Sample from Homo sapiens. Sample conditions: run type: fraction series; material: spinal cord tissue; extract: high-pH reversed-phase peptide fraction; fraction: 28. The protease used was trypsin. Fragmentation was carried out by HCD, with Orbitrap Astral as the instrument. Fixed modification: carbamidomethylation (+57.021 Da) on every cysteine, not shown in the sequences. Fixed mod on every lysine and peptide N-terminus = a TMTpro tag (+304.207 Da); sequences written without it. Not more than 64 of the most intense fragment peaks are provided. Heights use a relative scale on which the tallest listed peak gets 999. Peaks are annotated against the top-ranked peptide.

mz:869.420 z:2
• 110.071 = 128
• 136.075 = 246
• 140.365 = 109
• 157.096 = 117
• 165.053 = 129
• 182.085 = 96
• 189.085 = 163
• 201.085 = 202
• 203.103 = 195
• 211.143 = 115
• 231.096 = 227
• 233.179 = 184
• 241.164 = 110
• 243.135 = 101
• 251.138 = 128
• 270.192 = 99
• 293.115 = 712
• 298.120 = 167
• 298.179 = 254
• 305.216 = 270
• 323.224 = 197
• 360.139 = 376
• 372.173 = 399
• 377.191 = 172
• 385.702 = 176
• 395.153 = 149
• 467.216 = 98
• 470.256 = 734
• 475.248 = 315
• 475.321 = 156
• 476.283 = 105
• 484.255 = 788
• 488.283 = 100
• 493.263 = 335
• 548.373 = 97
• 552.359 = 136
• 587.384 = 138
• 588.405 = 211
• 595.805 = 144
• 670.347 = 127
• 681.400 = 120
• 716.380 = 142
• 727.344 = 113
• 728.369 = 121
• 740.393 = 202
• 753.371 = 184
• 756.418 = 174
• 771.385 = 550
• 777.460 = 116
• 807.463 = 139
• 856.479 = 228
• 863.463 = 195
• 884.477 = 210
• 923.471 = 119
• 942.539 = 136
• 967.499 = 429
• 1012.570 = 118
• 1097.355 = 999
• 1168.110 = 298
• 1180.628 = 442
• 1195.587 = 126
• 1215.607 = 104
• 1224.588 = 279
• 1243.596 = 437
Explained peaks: 293.115 y2-H2O | 771.385 b4 | 1243.596 b8 | 967.499 b6-H2O | 305.216 cleaved tag | 136.075 Y immonium | 856.479 a5 | 884.477 b5 | 753.371 b4-H2O | 670.347 b3 | 182.085 y1
Peptide call: DSYTLTEELAEY 60%
Measured neutral mass: 1736.825 Da